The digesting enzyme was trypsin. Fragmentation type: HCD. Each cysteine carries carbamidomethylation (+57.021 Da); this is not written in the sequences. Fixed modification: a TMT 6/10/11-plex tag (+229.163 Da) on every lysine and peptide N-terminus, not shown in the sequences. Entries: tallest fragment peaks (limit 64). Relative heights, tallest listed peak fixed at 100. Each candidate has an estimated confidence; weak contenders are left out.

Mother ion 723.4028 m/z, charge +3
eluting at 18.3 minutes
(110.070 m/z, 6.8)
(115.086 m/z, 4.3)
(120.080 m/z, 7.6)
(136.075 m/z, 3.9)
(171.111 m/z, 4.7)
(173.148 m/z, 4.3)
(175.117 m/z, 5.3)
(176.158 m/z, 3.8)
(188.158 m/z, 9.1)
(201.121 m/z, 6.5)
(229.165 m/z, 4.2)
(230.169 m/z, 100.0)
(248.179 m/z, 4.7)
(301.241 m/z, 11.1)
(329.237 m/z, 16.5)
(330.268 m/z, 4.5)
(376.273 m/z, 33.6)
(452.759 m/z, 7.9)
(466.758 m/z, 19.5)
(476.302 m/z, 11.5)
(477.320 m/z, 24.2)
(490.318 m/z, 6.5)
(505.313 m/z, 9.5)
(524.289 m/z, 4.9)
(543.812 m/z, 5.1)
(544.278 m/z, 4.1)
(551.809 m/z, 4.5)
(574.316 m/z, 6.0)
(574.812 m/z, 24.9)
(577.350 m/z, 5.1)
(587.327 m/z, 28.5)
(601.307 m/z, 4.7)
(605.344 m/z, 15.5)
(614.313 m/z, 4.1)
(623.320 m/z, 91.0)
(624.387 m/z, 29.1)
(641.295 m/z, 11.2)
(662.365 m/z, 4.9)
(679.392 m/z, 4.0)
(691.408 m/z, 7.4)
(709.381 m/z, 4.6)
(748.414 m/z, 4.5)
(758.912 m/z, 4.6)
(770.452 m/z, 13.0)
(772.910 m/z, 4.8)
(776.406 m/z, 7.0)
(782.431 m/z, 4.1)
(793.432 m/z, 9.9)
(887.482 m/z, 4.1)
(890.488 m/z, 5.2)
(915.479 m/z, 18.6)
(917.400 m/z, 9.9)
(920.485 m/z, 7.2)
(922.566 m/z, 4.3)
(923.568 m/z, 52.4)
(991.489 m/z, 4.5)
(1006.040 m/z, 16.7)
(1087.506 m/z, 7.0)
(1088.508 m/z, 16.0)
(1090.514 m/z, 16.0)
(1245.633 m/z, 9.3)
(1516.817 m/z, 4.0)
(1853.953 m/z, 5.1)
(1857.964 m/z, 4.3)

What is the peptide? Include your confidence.
VFEGNRPTN(deam)SIVFTK
Confidence: almost certain, 99%
Also possible: none

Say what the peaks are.
m/z 120.080: immonium F
m/z 201.121: int SI
m/z 230.169: whole tag
m/z 301.241: a1
m/z 329.237: b1
m/z 376.273: y1
m/z 466.758: b6++
m/z 476.302: b2
m/z 477.320: y2
m/z 577.350: a3
m/z 605.344: b3
m/z 614.313: b9-H2O++
m/z 623.320: b9++
m/z 624.387: y3
m/z 662.365: b4
m/z 748.414: a5
m/z 772.910: b12++
m/z 776.406: b5
m/z 782.431: y12++
m/z 915.479: b6-NH3
m/z 920.485: y14++
m/z 923.568: y6
m/z 1245.633: b9